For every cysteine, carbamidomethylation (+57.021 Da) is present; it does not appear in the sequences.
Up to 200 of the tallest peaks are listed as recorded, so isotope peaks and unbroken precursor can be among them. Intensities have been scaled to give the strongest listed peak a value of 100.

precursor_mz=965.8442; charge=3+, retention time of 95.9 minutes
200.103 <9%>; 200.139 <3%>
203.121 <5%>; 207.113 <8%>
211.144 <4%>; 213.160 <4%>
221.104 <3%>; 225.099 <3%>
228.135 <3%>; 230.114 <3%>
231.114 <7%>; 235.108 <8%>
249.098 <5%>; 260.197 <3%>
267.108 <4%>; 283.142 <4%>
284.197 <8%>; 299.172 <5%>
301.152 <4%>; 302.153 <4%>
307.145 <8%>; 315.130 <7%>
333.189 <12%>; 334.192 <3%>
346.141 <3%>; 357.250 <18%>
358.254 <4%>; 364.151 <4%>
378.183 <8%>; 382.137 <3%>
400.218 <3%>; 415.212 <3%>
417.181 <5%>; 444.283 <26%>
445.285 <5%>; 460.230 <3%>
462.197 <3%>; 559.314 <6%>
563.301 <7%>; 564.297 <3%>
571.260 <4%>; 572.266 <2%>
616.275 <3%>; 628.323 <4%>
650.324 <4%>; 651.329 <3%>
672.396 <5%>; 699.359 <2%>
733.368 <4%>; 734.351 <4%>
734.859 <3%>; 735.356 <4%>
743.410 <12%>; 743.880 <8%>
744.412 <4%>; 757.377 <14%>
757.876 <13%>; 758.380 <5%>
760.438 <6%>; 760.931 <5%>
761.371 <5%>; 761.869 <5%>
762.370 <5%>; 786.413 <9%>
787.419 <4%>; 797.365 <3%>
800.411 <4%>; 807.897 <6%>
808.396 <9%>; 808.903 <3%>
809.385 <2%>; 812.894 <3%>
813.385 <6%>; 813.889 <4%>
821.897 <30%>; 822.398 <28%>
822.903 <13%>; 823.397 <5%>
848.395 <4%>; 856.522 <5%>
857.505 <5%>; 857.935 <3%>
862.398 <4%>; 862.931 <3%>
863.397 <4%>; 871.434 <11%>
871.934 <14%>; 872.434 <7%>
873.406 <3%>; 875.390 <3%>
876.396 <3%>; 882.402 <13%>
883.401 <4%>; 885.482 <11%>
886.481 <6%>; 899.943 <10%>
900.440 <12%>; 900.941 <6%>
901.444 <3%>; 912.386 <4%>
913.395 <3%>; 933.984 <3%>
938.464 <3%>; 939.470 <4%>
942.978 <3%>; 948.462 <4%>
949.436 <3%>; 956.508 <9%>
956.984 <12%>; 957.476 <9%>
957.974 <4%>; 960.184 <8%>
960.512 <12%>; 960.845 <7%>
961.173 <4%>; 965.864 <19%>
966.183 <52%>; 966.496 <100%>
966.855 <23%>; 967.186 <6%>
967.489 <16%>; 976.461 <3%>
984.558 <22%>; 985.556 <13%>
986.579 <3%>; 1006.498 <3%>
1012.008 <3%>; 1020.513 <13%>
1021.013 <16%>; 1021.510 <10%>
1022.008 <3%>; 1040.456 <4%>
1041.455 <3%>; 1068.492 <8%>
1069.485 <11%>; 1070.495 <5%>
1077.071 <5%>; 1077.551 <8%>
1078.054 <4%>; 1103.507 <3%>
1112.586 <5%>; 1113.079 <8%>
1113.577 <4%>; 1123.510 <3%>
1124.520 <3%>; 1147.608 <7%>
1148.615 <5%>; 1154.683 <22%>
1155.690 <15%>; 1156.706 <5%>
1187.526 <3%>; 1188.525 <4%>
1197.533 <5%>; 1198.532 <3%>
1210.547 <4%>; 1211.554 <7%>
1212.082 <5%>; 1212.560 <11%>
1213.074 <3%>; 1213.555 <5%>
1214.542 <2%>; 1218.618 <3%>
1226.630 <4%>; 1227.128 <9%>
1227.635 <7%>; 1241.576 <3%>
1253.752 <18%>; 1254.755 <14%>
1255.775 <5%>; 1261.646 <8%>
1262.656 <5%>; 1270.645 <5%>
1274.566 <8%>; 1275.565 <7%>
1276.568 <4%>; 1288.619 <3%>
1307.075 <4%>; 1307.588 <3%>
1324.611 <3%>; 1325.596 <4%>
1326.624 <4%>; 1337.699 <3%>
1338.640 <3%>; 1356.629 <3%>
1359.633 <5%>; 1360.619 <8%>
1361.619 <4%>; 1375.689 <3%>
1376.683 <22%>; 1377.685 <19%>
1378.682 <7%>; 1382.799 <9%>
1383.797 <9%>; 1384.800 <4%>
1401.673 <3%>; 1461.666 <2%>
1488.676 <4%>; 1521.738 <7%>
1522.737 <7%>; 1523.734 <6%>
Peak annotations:
260.197,y2
357.250,y3
444.283,y4
559.314,y5
672.396,y6
856.522,y8
1154.683,y11
1253.752,y12
1382.799,y13
760.438,y14^2
956.508,y17^2
786.413,b7
885.482,b8
984.558,b9
1147.608,b10
1261.646,b11
1376.683,b12
757.377,b13^2
821.897,b14^2
871.434,b15^2
899.943,b16^2
1020.513,b18^2
1077.071,b19^2
1112.586,b20^2
1226.630,b22^2
812.894,b14-H2O^2
813.385,b14-NH3^2
862.931,b15-NH3^2
1012.008,b18-NH3^2
960.184,precursor-NH3^3
211.144,int. PI
230.114,int. TQ
249.098,int. HE-H2O
267.108,int. HE
299.172,int. GLQ
382.137,int. DHE
400.218,int. QLTG
358.254,y3 M+1
445.285,y4 M+1
757.876,b13^2 M+1
758.380,b13^2 M+2
787.419,b7 M+1
813.889,b14-NH3^2 M+1
822.398,b14^2 M+1
822.903,b14^2 M+2
823.397,b14^2 M+3
871.934,b15^2 M+1
872.434,b15^2 M+2
886.481,b8 M+1
900.440,b16^2 M+1
900.941,b16^2 M+2
901.444,b16^2 M+3
960.512,precursor-NH3^3 M+1
960.845,precursor-NH3^3 M+2
961.173,precursor-NH3^3 M+3
985.556,b9 M+1
1021.013,b18^2 M+1
1021.510,b18^2 M+2
1022.008,b18^2 M+3
1113.079,b20^2 M+1
1113.577,b20^2 M+2
1148.615,b10 M+1
1155.690,y11 M+1
1227.128,b22^2 M+1
1227.635,b22^2 M+2
1254.755,y12 M+1
1262.656,b11 M+1
1377.685,b12 M+1
1378.682,b12 M+2
1383.797,y13 M+1
1384.800,y13 M+2
Best candidate: RTQLTGEVVYNDHEVGLQIALDSPIK
Confidence: 99%
Mods: none | Monoisotopic mass: 2894.5138 Da | Share of listed intensity explained: 45% | Cleavages seen: 17 of 25 | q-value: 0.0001 | Stretches of unproven order: R1-E7, L17-Q18, I25-K26

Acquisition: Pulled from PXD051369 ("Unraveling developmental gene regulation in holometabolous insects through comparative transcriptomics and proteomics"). The sample was sourced from Bombyx mori. Sample details: material: whole animal; time: egg, freshly laid (white); stage: egg. Cleavage enzyme: trypsin. Spectra from Orbitrap Exploris 480, fragmentation method HCD.